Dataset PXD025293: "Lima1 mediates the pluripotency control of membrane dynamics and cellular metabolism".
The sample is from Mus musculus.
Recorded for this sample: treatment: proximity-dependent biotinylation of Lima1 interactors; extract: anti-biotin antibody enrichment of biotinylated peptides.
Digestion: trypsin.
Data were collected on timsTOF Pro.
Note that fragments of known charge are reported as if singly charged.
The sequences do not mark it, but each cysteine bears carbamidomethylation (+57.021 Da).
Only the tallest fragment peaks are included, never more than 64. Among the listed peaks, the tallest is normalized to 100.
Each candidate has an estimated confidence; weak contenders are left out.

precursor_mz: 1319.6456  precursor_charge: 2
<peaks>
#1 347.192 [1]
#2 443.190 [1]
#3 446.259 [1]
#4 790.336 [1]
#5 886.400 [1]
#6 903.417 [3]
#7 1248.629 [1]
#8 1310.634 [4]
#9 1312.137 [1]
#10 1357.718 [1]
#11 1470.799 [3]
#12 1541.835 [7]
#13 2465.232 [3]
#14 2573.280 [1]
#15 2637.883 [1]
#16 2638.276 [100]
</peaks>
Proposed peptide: QAGADISM(ox)IGQFGVGFYSAYLVAEK, probability 60%; or none of these, probability 40%
Observed mass: 2637.277 Da
Fragment matches:
y3 347.192
b5 443.190
y4 446.259
b8 790.336
b9-NH3 886.400
b9 903.417
precursor-H2O++ 1310.634
precursor 2638.276